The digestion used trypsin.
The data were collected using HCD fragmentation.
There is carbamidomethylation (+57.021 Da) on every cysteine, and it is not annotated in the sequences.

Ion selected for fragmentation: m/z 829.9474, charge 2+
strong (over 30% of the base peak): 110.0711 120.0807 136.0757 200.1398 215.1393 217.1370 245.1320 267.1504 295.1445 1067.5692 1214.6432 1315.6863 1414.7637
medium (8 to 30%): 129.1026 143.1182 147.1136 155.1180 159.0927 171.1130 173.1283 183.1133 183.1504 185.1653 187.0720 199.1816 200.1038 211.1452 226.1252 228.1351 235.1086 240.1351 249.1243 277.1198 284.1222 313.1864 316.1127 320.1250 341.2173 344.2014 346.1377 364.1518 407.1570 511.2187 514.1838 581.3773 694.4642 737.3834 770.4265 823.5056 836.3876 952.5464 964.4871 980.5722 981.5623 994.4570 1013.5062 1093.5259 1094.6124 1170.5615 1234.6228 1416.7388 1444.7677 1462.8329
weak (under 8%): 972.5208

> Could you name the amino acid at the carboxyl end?
V (valine).

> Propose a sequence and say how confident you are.
MLVTFDEELRPLPV (confidence 99%)

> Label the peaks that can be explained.
215.1393 = y2, 581.3773 = y5, 694.4642 = y6, 823.5056 = y7, 952.5464 = y8, 1067.5692 = y9, 1214.6432 = y10, 1315.6863 = y11, 1414.7637 = y12, 245.1320 = b2, 344.2014 = b3, 836.3876 = b7, 1234.6228 = b10, 1444.7677 = b12, 217.1370 = a2, 183.1504 = internal PL-CO, 211.1452 = internal PL, 249.1243 = internal TF, 346.1377 = internal TFD-H2O, 364.1518 = internal TFD, 120.0807 = immonium F

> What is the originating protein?
26S proteasome non-ATPase regulatory subunit 2 (PSMD2, Q13200), residues 829 to 842.